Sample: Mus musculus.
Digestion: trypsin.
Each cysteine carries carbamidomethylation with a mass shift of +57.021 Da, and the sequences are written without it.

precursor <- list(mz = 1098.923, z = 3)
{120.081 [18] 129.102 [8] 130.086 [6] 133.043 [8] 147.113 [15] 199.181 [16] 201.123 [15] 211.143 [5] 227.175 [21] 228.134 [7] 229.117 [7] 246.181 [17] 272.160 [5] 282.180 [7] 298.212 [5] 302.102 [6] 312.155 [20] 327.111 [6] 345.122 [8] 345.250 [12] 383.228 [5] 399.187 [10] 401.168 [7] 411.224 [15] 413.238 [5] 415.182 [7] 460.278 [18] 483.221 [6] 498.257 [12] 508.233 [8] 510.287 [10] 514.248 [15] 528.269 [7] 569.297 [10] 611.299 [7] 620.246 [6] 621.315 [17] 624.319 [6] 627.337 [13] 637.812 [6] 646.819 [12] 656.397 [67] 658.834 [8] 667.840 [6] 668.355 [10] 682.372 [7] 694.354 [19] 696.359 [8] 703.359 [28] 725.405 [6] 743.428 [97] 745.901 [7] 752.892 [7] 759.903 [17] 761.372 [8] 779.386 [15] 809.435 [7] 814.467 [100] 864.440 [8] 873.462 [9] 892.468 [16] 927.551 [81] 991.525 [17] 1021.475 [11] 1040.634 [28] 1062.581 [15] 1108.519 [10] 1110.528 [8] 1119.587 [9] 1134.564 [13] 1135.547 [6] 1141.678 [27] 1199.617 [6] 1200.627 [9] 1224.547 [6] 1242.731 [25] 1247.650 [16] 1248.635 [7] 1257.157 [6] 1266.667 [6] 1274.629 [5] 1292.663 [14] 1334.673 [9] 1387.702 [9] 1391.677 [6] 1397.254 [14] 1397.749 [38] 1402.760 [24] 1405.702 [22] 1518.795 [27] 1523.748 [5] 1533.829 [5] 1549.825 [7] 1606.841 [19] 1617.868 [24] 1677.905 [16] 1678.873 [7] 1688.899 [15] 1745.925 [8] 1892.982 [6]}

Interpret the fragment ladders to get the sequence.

Precursor m/z = 1098.923, charge = 3+, neutral mass = 3293.747 Da.

For the y series, read from the C-terminus and start from water plus a proton (19.018):
y1 147.113: +128.095 = K
y2 246.181: +99.068 = V
y3 345.250: +99.069 = V
y4 460.278: +115.028 = D
y6 656.397: +196.119 = a gap that may be P + V (this step gives no order)
y7 743.428: +87.031 = S
y8 814.467: +71.039 = A
y9 927.551: +113.084 = L/I
y10 1040.634: +113.083 = L/I
y11 1141.678: +101.044 = T
y12 1242.731: +101.053 = T
y13 1402.760: +160.029 = C(+57.02)
y14 1549.825: +147.065 = F
y15 1606.841: +57.016 = G
What remains between the final y ion and the whole peptide (MH+)? 1687.91 = an unassigned stretch

b-ion ladder, read starting at the N-terminus, from a single proton (1.007):
b2 227.175: +226.168 = perhaps L/I + L/I
b3 298.212: +71.037 = A
b4 413.238: +115.026 = D
b5 528.269: +115.031 = D
b6 627.337: +99.068 = V
b? 1021.475: +394.138 = an unassigned stretch
b? 1134.564: +113.089 = L/I
b? 1247.650: +113.086 = L/I
b? 1334.673: +87.023 = S
b? 1405.702: +71.029 = A
b? 1518.795: +113.093 = L/I
b? 1617.868: +99.073 = V
b? 1688.899: +71.031 = A
b? 1745.925: +57.026 = G
b? 1892.982: +147.057 = F

The steps fix (226.168 Da)ADDV(394.138 Da)LLSALVAGFCTTLLAS(196.119 Da)DVVK, where a mass stands for residues that they leave open. Mass does not tell L from I, so L stands for either.

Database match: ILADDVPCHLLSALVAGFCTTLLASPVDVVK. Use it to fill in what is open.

226.168 Da is IL, whose residues add up to 226.168.
394.138 Da is PC(+57.02)H, whose residues add up to 394.142.
196.119 Da is PV, whose residues add up to 196.121.
Total: 3293.740 Da calculated, 3293.747 Da from the precursor.

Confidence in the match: firm
Ions assigned: 120.081 (imm. F) | 129.102 (y(1)-H2O) | 130.086 (y(1)-NH3) | 133.043 (imm. C(cam)) | 147.113 (y(1)) | 199.181 (a(2)) | 201.123 (internal LS) | 227.175 (b(2)) | 228.134 (internal VAG) | 246.181 (y(2)) | 272.160 (internal LSA) | 298.212 (b(3)) | 312.155 (internal DVP) | 345.250 (y(3)) | 399.187 (internal SPVD) | 401.168 (internal ADDV) | 411.224 (internal PVDV) | 413.238 (b(4)) | 415.182 (internal LADD) | 460.278 (y(4)) | 508.233 (internal PCHL) | 528.269 (b(5)) | 621.315 (internal PCHLL) | 624.319 (b(11)(2+)) | 627.337 (b(6)) | 656.397 (y(6)) | 658.834 (b(12)-H2O(2+)) | 667.840 (b(12)(2+)) | 694.354 (b(13)-H2O(2+)) | 703.359 (b(13)(2+)) | 743.428 (y(7)) | 759.903 (b(14)(2+)) | 809.435 (b(15)(2+)) | 814.467 (y(8)) | 873.462 (b(17)(2+)) | 927.551 (y(9)) | 1021.475 (b(9)) | 1040.634 (y(10)) | 1134.564 (b(10)) | 1141.678 (y(11)) | 1242.731 (y(12)) | 1247.650 (b(11)) | 1334.673 (b(12)) | 1387.702 (b(13)-H2O) | 1402.760 (y(13)) | 1405.702 (b(13)) | 1518.795 (b(14)) | 1549.825 (y(14)) | 1606.841 (y(15)) | 1617.868 (b(15)) | 1677.905 (y(16)) | 1688.899 (b(16)) | 1745.925 (b(17)) | 1892.982 (b(18))